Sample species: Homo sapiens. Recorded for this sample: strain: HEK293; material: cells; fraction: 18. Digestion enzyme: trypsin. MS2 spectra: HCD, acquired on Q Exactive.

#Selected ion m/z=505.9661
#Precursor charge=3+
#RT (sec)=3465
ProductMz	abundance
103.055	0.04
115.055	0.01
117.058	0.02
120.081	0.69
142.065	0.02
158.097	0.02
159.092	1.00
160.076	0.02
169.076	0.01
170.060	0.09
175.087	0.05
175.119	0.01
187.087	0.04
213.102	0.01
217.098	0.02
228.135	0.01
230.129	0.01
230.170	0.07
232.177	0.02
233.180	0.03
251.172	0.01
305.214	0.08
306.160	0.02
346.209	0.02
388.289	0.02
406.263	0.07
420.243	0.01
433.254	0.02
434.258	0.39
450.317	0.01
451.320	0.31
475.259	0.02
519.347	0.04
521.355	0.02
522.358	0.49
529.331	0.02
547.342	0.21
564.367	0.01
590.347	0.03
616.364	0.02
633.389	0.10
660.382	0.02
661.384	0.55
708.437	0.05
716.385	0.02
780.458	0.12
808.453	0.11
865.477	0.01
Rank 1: (+304.21)-ELNFWAK(+304.21)
Posterior probability: 98%
Elemental formula: C60[13C]14H112N12[15N]4O17
Precursor mass error: +1.5 ppm
Explained intensity: 85%
Bond coverage: 6 of 6
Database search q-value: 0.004
Source protein: Mitochondrial disaggregase (CLPB, Q9H078)
Protein's organism: Homo sapiens
Measured neutral mass: 1514.876 Da
Explained peaks: y1 +K(+304.21) = 451.32, y2 +A = 522.36, y3 +W = 708.44, b1 +(+304.21)-E = 434.26, b2 +L = 547.34, b3 +N = 661.38, b4 +F = 808.45, y3-NH3++ = 346.21, b2-H2O = 529.33, a1 = 406.26, a2 = 519.35, a3 = 633.39, a4 = 780.46, internal-LN = 228.14, Imm-F = 120.08, Imm-W = 159.09, cleaved tag = 305.21